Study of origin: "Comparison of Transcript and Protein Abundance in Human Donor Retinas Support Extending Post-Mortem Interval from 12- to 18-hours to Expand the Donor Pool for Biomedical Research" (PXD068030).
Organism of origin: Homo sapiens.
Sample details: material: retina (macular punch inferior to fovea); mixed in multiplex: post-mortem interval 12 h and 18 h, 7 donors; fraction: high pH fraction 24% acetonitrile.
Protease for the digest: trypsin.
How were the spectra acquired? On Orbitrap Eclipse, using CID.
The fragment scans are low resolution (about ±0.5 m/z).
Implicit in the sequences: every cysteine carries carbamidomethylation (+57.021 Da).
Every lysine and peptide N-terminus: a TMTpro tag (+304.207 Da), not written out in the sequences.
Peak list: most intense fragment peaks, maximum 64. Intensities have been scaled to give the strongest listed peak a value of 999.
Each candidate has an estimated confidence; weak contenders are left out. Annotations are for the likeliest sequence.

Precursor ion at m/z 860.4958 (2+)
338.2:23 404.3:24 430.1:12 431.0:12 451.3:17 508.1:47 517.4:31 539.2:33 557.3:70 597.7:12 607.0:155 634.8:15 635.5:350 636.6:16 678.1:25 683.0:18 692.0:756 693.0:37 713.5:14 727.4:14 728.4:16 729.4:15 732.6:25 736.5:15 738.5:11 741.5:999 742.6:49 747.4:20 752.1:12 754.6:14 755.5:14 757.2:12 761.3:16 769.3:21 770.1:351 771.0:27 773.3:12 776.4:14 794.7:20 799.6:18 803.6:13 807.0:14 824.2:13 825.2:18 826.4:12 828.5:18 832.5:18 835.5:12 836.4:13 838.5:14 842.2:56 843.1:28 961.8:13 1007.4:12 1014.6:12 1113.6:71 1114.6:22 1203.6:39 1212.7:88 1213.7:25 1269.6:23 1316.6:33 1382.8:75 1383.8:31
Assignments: 338.2 y3 +VGY | 1203.6 y12 | 1316.6 y13 +L | 404.3 b1 +V | 517.4 b2 +L | 1113.6 b8 | 1212.7 b9 +V | 607.0 b9++ | 1269.6 b10 +G | 1382.8 b11 +I | 1114.6 b8 13C | 1213.7 b9 13C | 1383.8 b11 13C
Match: VLPVGDEVVGIVGY
ID confidence: 99%
Modifications: only the fixed ones; Formula: C74[13C]7H131N15[15N]2O23; Monoisotopic mass: 1718.9779 Da; Precursor error: -0.5 ppm; Matched intensity: 16%; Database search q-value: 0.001; Protein: 5'-nucleotidase (NT5E, P21589)